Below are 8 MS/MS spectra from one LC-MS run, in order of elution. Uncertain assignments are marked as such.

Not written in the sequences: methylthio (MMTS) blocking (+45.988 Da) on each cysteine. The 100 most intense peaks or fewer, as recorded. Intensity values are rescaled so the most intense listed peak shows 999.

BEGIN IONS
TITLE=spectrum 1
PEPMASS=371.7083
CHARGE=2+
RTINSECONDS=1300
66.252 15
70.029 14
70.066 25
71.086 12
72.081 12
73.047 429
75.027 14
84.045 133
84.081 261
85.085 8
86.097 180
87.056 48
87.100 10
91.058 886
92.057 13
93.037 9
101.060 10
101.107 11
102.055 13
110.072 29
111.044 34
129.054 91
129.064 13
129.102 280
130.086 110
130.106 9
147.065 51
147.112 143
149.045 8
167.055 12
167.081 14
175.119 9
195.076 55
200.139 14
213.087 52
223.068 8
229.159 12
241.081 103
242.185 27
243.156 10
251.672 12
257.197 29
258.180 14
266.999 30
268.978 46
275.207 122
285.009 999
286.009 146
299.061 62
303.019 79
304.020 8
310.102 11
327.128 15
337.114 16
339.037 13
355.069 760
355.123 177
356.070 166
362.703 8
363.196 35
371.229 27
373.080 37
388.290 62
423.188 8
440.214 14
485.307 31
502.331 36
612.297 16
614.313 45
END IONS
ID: unassigned
Neutral mass: 741.402 Da

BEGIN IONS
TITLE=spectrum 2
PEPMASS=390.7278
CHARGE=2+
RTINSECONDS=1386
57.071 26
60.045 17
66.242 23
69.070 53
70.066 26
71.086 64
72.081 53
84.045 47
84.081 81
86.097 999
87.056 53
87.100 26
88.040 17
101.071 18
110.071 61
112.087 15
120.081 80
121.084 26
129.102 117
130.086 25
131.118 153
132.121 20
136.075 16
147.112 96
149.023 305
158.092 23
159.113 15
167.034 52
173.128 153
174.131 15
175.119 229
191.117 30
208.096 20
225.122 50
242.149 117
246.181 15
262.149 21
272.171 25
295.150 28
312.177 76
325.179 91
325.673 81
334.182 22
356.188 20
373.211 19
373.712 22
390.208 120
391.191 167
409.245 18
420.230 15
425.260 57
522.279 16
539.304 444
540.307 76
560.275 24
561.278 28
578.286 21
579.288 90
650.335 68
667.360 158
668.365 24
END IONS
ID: no confident match
Neutral mass: 779.441 Da

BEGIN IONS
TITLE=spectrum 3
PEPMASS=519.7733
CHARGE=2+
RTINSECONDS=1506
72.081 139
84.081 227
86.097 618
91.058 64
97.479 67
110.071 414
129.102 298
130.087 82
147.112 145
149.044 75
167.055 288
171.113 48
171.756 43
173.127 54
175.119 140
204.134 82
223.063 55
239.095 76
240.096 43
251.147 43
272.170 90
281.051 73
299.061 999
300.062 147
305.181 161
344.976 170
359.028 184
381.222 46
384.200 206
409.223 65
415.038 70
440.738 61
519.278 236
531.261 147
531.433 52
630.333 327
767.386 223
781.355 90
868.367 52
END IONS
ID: SALHVQNNR (moderate, 75%)
Neutral mass: 1037.532 Da
Peaks accounted for:
72.081  immonium V
86.097  immonium L/I
110.071  immonium H
175.119  y1
381.222  a4
384.200  y6++
409.223  b4
440.738  y7++
531.261  y4
630.333  y5
767.386  y6

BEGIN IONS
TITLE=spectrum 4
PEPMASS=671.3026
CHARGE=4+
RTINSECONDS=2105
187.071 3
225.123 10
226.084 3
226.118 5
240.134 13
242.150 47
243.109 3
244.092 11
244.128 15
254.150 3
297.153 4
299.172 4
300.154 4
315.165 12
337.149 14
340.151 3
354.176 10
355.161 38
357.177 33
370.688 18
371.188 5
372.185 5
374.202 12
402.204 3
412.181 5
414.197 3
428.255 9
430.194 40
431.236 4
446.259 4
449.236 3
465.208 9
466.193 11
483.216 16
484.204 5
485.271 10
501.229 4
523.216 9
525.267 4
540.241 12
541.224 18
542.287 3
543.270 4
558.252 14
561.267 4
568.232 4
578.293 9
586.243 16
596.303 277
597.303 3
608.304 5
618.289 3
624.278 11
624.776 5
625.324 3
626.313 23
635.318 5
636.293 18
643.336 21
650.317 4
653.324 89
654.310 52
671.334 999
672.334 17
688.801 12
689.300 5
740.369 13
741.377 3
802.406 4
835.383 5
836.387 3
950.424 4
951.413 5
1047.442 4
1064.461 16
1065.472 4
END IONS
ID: unassigned
Neutral mass: 2681.181 Da

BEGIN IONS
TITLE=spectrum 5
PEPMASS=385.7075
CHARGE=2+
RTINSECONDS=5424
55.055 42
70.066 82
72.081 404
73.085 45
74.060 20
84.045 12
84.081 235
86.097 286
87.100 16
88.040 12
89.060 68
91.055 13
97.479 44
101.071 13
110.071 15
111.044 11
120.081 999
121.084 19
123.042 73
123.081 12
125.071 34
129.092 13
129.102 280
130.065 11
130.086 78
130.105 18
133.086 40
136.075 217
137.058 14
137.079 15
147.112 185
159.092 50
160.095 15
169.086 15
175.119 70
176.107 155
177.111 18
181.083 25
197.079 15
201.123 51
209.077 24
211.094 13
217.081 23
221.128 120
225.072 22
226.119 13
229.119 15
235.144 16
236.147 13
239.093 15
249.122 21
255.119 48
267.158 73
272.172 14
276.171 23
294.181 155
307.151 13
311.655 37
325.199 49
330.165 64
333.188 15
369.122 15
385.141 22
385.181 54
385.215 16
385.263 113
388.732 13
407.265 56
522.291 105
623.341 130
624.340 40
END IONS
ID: unidentified
Neutral mass: 769.400 Da

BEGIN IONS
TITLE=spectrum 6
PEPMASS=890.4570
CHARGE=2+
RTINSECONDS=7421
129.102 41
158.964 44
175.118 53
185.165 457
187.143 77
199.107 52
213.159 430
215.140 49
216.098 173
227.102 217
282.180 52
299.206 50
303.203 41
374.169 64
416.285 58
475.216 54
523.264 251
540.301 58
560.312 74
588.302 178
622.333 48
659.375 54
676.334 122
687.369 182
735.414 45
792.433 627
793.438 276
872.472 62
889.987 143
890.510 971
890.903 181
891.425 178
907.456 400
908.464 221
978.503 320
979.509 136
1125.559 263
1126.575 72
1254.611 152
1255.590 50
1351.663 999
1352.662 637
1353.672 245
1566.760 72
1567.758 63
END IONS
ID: unidentified
Neutral mass: 1778.899 Da

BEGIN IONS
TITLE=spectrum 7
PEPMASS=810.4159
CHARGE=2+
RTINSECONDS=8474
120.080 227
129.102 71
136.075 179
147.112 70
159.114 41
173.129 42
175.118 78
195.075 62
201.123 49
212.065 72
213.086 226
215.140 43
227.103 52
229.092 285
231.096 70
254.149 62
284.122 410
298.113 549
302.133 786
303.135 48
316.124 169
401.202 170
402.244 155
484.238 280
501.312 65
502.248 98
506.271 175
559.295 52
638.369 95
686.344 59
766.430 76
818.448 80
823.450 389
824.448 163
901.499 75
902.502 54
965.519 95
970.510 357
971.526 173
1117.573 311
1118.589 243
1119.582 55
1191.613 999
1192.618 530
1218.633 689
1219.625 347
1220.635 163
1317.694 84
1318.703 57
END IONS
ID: NNSLPEFAQLPSFR (high, 90%)
Chemical formula: C73H110N20O22
Mass error: +4.3 ppm
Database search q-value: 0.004
Taxon: Saccharomyces cerevisiae
Neutral mass: 1618.817 Da
Peaks accounted for:
120.080  immonium F
175.118  y1
212.065  b2-NH3
229.092  b2
298.113  b3-H2O
316.124  b3
506.271  y4
686.344  internal-PEFAQL
818.448  y7
965.519  y8
1191.613  y10
1192.618  y10 M+1

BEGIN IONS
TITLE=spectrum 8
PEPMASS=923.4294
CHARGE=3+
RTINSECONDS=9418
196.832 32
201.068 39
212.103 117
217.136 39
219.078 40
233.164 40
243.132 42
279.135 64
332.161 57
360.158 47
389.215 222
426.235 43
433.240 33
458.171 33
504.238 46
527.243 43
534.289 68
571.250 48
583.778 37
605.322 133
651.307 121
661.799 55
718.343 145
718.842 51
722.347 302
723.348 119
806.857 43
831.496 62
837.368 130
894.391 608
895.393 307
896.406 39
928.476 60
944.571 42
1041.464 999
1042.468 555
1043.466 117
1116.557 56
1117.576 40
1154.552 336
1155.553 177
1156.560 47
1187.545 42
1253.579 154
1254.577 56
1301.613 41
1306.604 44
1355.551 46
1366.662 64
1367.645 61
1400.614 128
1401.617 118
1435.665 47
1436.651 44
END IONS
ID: no reliable match
Neutral mass: 2767.266 Da

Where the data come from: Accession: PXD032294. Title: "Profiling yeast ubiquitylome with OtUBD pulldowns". Sample organism: Saccharomyces cerevisiae. Yeast grown in YPD to mid-log phase and lysed by cryogrinding with NEM. Lysate was native or urea-denatured, then pulled down with OtUBD or control resin and eluted with glycine pH 2.5. Proteins were MMTS-alkylated, trypsin-digested and analysed by LC-MS/MS on a Q Exactive. Experimental condition: material: whole cell lysate, affinity pulldown eluate; medium: YPD; time: mid-exponential phase. Digestion: trypsin. MS/MS acquired on Q Exactive.